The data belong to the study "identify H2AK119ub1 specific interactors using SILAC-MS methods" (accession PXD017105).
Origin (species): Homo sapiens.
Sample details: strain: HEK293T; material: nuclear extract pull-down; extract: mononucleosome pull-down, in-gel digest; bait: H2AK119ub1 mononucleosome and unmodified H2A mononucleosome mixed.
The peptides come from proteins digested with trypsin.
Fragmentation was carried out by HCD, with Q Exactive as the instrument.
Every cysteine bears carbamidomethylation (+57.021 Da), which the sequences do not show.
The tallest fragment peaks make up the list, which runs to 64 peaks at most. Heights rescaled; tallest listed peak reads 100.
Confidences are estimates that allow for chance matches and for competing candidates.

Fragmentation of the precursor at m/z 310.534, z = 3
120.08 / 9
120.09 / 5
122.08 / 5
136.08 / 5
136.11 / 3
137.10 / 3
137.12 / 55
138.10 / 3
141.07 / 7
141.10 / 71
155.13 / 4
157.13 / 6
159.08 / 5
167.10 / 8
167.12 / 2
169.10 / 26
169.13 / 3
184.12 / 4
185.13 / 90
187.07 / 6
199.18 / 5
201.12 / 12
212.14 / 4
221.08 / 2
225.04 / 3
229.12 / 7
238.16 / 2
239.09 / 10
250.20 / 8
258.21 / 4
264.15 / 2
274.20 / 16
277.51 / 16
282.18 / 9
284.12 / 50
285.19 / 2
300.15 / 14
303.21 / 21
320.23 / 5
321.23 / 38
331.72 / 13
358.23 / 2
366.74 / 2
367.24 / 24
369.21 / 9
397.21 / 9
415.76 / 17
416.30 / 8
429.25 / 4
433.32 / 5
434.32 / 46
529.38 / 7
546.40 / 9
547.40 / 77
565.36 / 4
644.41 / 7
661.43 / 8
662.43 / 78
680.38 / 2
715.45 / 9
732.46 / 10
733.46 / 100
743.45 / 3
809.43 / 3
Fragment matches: PA-CO internal (141.10), AD-CO internal (159.08), y1-H2O (167.12), PA internal (169.10), a2 (169.13), y1 (185.13), AD internal (187.07), DL-CO internal (201.12), DL internal (229.12), LK[Label:13C(6)15N(2)] internal (250.20), y4++ (274.20), y7+++ (277.51), PAD internal (284.12), ADL internal (300.15), y2 (321.23), y5++ (331.72), y6-H2O++ (358.23), y6++ (367.24), PADL internal (397.21), y7++ (415.76), y3 (434.32), y4 (547.40), y5 (662.43), y6 (733.46)
Ranked matches:
* VPADLLK[Label:13C(6)15N(2)]R[Label:13C(6)15N(4)], 99%
Formula: C29[13C]12H74N6[15N]6O11 | Explained intensity: 73% | Backbone bonds with an ion: 7 of 7 | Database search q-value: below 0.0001 | Protein's organism: Homo sapiens | Observed mass: 928.580 Da